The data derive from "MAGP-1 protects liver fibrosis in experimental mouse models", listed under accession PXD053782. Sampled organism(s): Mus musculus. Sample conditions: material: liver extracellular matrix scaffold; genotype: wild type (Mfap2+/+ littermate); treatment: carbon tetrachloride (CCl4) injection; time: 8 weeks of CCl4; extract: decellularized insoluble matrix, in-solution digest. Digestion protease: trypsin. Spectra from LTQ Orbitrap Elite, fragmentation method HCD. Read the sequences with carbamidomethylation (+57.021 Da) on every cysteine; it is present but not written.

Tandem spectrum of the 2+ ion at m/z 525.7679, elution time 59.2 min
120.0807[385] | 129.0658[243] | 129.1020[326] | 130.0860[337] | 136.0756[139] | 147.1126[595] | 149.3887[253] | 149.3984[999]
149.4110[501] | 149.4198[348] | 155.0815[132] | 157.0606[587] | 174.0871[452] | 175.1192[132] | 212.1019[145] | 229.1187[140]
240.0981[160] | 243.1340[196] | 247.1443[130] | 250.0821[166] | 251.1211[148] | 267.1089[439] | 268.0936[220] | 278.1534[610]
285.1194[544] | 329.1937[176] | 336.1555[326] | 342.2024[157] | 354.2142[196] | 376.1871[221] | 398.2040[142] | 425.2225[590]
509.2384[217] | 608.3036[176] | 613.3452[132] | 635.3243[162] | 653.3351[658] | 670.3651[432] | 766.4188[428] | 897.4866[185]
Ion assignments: y5 at 653.3351, y2 at 278.1534, y1 at 147.1126, y3 at 425.2225, b1 at 157.0606, b2 at 285.1194, b2-H2O at 267.1089, y6 at 766.4188, immonium F at 120.0807, y1-NH3 at 130.0860, y1-H2O at 129.1020, a1 at 129.0658, int(EVF) at 376.1871, b2-NH3 at 268.0936, b4-H2O at 509.2384, int(LE) at 243.1340, b5-H2O at 608.3036, y5-H2O at 635.3243, int(LEV) at 342.2024, b3 at 398.2040, int(EV) at 229.1187, int(VF) at 247.1443
Peptide matches:
1) (fo)-QQLEVFMK, 0.85
Error: -0.3 ppm
Explained intensity: 60%
Precursor neutral mass: 1049.521 Da